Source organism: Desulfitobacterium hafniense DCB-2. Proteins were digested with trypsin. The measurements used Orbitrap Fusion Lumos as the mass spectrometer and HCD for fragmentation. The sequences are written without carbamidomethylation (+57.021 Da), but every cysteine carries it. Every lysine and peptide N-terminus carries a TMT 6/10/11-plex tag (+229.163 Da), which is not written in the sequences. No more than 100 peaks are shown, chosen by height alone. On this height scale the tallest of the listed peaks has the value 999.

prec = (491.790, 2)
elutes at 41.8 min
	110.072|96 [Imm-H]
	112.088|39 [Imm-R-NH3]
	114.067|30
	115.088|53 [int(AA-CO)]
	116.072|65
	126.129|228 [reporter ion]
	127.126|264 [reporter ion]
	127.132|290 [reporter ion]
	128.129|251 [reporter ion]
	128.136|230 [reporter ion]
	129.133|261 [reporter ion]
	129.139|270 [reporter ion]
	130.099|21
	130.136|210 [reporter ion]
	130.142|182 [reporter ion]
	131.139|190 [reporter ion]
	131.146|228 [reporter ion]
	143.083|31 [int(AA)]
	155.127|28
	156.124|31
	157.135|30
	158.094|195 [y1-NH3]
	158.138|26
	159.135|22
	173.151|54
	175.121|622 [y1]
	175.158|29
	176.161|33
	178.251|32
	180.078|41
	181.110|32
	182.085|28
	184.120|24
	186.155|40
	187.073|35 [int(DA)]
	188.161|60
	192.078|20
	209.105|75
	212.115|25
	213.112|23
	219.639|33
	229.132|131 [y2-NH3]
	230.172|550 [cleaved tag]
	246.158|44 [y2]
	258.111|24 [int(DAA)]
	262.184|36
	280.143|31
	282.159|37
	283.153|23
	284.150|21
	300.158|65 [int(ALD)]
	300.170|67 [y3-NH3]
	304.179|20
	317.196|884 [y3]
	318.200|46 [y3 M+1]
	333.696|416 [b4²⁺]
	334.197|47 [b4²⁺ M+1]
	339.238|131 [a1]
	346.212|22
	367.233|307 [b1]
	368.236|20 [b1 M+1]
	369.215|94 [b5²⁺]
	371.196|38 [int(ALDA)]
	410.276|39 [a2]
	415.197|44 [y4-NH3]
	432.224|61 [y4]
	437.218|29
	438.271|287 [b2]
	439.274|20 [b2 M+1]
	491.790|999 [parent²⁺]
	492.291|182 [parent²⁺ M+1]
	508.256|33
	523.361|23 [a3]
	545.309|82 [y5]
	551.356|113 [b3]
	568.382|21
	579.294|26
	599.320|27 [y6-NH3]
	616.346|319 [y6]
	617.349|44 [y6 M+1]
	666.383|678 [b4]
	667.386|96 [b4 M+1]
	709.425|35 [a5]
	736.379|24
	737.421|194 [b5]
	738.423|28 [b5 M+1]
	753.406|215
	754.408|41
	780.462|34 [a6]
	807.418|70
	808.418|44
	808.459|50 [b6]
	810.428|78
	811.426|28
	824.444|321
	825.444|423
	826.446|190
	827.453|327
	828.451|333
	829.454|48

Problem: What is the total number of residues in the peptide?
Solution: Its length is 7 residues.

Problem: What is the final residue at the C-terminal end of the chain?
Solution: It is arginine (R).

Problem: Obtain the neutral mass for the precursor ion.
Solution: Computed: 981.565 Da. Method: (m/z − 1.00728) × 2.

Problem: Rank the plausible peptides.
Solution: HALDAAR
Match confidence: very high

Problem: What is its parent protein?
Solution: Aldo/keto reductase (Dhaf_2587, B8FVA5), residues 109 to 115; the same sequence is also encoded elsewhere (other genes: 1).